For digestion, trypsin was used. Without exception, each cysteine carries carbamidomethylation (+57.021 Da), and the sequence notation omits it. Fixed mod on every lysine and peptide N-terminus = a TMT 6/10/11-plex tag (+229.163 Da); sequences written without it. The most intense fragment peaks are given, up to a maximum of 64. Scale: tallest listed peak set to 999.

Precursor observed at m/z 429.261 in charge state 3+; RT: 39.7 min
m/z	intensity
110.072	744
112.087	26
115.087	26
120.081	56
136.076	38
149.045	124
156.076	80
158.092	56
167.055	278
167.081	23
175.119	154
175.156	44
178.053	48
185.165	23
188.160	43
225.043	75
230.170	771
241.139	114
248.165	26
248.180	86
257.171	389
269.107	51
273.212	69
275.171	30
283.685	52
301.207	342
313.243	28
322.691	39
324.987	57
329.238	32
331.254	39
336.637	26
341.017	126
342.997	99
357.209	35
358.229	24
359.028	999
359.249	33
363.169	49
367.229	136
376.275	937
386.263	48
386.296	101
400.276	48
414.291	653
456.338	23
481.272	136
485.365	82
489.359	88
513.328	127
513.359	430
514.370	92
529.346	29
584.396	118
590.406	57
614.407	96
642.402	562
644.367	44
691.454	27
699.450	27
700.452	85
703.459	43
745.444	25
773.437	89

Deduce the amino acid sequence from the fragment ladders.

Charge 3+ and m/z 429.261 put the neutral mass of the precursor at 1284.761 Da.

The b series is read from the N-terminus and starts from a proton (1.007):
b1 301.207: +300.200 = A with the terminal +229.16
b2 414.291: +113.084 = L/I
b3 513.359: +99.068 = V
b4 642.402: +129.043 = E
b5 773.437: +131.035 = M
Beyond the last b ion, up to the whole peptide (MH+, less water): 494.32 = maybe H + K(+229.16); order not shown

From these steps alone: ALVEM[gap 494.32]. L is written for L/I.

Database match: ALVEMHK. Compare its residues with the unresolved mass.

Gap 494.32 -> HK[TMT6plex] (494.317)
Peptide mass: 1284.763 Da (calculated).

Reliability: 0.98
Matched peaks:
y1	376.275
y2^2	257.171
y3^2	322.691
b1	301.207
b2	414.291
b3	513.359
b4	642.402
b5	773.437
y1-NH3	359.249
a1	273.212
a2	386.296
a3	485.365
a4	614.407
a5	745.444
internal MH	269.107
imm(H)	110.072
cleaved tag	230.170